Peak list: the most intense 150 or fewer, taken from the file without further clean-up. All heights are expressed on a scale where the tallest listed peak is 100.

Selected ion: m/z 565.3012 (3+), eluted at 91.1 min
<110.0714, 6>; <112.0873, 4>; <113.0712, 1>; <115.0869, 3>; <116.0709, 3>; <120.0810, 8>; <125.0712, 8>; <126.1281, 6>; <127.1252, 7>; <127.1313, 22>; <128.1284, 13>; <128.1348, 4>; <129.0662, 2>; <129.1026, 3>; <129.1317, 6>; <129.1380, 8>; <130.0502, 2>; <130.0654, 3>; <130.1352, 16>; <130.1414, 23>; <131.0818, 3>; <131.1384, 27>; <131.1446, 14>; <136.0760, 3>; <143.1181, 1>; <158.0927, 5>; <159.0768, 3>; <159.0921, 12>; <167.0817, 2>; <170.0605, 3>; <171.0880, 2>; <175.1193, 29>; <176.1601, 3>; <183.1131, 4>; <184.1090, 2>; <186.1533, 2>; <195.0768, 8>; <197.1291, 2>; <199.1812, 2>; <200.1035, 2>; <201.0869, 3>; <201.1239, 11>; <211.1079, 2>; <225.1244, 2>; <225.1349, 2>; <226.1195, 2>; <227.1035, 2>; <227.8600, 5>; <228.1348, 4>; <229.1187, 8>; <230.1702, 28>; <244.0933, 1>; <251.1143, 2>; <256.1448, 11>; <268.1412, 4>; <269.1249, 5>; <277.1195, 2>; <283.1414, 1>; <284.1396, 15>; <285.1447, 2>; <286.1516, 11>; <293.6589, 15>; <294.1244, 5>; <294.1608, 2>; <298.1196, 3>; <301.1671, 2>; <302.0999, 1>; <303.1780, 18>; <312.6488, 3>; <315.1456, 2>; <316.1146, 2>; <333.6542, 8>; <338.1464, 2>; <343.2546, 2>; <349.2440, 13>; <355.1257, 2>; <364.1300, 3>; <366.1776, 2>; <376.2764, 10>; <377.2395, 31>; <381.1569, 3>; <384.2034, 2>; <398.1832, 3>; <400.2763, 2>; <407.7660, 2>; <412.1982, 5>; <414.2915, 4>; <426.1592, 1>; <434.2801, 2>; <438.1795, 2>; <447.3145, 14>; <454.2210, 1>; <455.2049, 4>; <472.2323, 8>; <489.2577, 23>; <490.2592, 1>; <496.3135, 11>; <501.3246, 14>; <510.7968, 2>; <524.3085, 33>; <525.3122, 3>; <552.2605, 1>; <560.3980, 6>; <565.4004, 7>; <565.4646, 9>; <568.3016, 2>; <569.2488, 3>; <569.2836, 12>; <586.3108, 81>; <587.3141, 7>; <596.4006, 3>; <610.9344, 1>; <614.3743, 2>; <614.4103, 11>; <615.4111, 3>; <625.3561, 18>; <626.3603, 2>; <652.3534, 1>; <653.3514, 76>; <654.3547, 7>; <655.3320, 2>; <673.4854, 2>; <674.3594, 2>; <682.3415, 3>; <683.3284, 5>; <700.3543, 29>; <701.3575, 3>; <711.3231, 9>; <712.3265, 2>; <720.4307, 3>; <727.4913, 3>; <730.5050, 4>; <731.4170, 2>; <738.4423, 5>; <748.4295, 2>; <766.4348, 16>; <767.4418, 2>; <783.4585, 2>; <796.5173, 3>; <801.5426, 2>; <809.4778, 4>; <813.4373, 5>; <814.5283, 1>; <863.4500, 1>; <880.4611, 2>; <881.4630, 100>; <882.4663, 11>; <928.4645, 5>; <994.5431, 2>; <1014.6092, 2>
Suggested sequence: [TMT6plex]-FFELDINPWQR
ID confidence: very high
Error: -0.5 ppm; Species: Drosophila melanogaster
Identified fragments: y1 = 175.1193; y2 = 303.1780; y3 = 489.2577; y4 = 586.3108; y4 2+ = 293.6589; y5 = 700.3543; y6 = 813.4373; y7 = 928.4645; b1 = 377.2395; b2 = 524.3085; b3 = 653.3514; b4 = 766.4348; b5 = 881.4630; b6 = 994.5431; y1-NH3 = 158.0927; y2-NH3 = 286.1516; y3-NH3 = 472.2323; y4-H2O = 568.3016; y4-NH3 = 569.2836; y5-NH3 = 683.3284; b4-H2O = 748.4295; b5-H2O = 863.4500; a1 = 349.2440; a2 = 496.3135; a3 = 625.3561; a4 = 738.4423; internal LD-CO = 201.1239; internal IN = 228.1348; internal LD = 229.1187; internal PW-CO = 256.1448; internal FE = 277.1195; internal PW = 284.1396; internal WQ = 315.1456; internal NPW = 398.1832; internal PWQ = 412.1982; R-NH3 immonium = 112.0873; F immonium = 120.0810; W immonium = 159.0921; whole tag = 230.1702; reporter ion = 126.1281; reporter ion = 127.1252; reporter ion = 127.1313; reporter ion = 128.1284; reporter ion = 128.1348; reporter ion = 129.1317; reporter ion = 129.1380; reporter ion = 130.1352; reporter ion = 130.1414; reporter ion = 131.1384; reporter ion = 131.1446; internal PW isotope = 285.1447; y4 2+ isotope = 294.1608; y3 isotope = 490.2592; b2 isotope = 525.3122; y4 isotope = 587.3141; a3 isotope = 626.3603; b3 isotope = 654.3547; y5 isotope = 701.3575; b4 isotope = 767.4418; b5 isotope = 882.4663

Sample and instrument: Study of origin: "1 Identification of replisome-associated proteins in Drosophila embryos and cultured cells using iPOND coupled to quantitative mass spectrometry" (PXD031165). Sample from Drosophila melanogaster. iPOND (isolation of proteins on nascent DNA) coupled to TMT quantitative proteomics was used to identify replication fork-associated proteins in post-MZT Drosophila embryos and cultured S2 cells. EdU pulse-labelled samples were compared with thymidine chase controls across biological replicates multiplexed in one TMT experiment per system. Digest: trypsin. Fragmented using HCD.